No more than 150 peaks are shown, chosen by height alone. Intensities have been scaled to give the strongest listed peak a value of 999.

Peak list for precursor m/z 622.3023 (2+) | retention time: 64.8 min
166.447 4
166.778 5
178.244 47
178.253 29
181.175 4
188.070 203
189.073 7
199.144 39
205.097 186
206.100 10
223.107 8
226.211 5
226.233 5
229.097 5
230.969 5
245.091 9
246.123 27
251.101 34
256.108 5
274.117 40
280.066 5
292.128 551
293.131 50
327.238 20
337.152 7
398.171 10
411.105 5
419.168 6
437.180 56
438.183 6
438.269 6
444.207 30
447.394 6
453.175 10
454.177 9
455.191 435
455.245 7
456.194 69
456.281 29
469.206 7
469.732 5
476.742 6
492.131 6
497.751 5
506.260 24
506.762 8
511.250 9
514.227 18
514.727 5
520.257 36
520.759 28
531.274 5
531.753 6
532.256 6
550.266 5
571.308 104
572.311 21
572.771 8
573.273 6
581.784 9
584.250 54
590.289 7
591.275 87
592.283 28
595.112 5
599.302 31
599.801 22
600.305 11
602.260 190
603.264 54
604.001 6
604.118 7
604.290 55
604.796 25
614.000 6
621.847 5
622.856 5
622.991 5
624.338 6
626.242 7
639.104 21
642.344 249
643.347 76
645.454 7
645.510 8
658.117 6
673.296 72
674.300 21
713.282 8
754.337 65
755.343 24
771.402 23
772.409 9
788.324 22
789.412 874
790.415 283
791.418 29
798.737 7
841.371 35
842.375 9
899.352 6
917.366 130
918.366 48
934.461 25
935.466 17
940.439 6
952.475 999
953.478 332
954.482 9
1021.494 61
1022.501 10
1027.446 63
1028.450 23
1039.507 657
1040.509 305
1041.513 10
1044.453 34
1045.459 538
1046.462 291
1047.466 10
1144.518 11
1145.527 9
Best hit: VVKEDAFYSW
Confidence in the match: very strong
Could also be: none
Modified residues: none | Elemental formula: C60H82N12O17 | Monoisotopic mass: 1242.5921 Da | Cleavages seen: 9 of 9 | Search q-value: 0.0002 | Order not fixed by the main ion series: none
What each peak is:
| m/z | ion |
|---|---|
| 205.097 | y(1) |
| 292.128 | y(2) |
| 455.191 | y(3) |
| 602.260 | y(4) |
| 673.296 | y(5) |
| 788.324 | y(6) |
| 917.366 | y(7) |
| 1045.459 | y(8) |
| 1144.518 | y(9) |
| 572.771 | y(9) 2+ |
| 199.144 | b(2) |
| 327.238 | b(3) |
| 456.281 | b(4) |
| 571.308 | b(5) |
| 642.344 | b(6) |
| 789.412 | b(7) |
| 952.475 | b(8) |
| 476.742 | b(8) 2+ |
| 1039.507 | b(9) |
| 520.257 | b(9) 2+ |
| 274.117 | y(2)-H2O |
| 437.180 | y(3)-H2O |
| 584.250 | y(4)-H2O |
| 899.352 | y(7)-H2O |
| 1027.446 | y(8)-H2O |
| 514.227 | y(8)-H2O 2+ |
| 438.269 | b(4)-H2O |
| 624.338 | b(6)-H2O |
| 771.402 | b(7)-H2O |
| 934.461 | b(8)-H2O |
| 1021.494 | b(9)-H2O |
| 511.250 | b(9)-H2O 2+ |
| 223.107 | YS-CO internal |
| 251.101 | YS internal |
| 398.171 | FYS internal |
| 444.207 | KEDA internal |
| 469.206 | AFYS internal |
| 206.100 | y(1) 13C |
| 293.131 | y(2) 13C |
| 438.183 | y(3)-H2O 13C |
| 456.194 | y(3) 13C |
| 514.727 | y(8)-H2O 2+ 13C |
| 520.759 | b(9) 2+ 13C |
| 572.311 | b(5) 13C |
| 573.273 | y(9) 2+ 13C |
| 603.264 | y(4) 13C |
| 643.347 | b(6) 13C |
| 674.300 | y(5) 13C |
| 772.409 | b(7)-H2O 13C |
| 790.415 | b(7) 13C |
| 791.418 | b(7) 13C2 |
| 918.366 | y(7) 13C |
| 935.466 | b(8)-H2O 13C |
| 953.478 | b(8) 13C |
| 954.482 | b(8) 13C2 |
| 1022.501 | b(9)-H2O 13C |
| 1028.450 | y(8)-H2O 13C |
| 1040.509 | b(9) 13C |
| 1041.513 | b(9) 13C2 |
| 1046.462 | y(8) 13C |
| 1047.466 | y(8) 13C2 |
| 1145.527 | y(9) 13C |

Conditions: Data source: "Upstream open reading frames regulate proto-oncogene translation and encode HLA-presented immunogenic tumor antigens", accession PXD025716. The sample originates from Homo sapiens. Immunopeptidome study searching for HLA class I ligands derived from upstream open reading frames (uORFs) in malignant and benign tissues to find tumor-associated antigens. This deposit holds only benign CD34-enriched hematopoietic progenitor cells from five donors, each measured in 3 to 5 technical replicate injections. Experimental condition: material: CD34-enriched hematopoietic progenitor cells from mobilized blood; clinical group: benign (no hematological malignancy); extract: HLA class I peptides (W6/32 immunoaffinity); method: nano-LC-MS/MS, Orbitrap Fusion Lumos, CID, positive. Keep in mind that nobody digested this sample with a protease before measuring it. Fragmentation = CID.